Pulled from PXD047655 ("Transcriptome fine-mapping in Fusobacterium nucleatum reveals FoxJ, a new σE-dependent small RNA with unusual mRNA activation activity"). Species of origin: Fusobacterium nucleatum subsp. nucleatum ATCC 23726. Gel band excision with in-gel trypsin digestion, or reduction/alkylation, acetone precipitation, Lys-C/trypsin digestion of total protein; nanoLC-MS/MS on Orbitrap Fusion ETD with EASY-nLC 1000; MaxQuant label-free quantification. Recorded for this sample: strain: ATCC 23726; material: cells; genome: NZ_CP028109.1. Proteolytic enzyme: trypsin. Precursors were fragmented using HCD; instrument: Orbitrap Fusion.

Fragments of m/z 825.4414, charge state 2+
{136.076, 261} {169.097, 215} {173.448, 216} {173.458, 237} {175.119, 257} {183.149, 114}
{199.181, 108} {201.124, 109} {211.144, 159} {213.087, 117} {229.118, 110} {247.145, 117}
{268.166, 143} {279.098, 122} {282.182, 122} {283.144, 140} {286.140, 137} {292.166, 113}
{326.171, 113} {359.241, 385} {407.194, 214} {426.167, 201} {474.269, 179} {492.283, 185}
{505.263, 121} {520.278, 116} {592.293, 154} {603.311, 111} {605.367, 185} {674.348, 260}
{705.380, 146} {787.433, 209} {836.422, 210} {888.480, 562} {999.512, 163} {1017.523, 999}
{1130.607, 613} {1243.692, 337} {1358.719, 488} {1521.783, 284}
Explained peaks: 175.119 = y1 +R, 359.241 = y3 +IA, 474.269 = y4 +D, 603.311 = y5 +E, 674.348 = y6 +A, 787.433 = y7 +L, 888.480 = y8 +T, 1017.523 = y9 +E, 1130.607 = y10 +I, 1243.692 = y11 +L, 1358.719 = y12 +D, 1521.783 = y13 +Y, 292.166 = b2 +KY, 407.194 = b3 +D, 520.278 = b4 +L, 999.512 = y9-H2O, 492.283 = a4, 201.124 = int. DL-CO, 229.118 = int. DL, 279.098 = int. YD, 505.263 = int. YDLI, 136.076 = immonium Y
First choice: KYDLIETLAEDIAR
Match confidence: 99%
Elemental formula: C73H120N18O25; Explained intensity: 69%; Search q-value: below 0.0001; Source protein: Bifunctional folate synthesis protein (folK, D5RF45); Protein's organism: Fusobacterium nucleatum; Precursor neutral mass: 1648.868 Da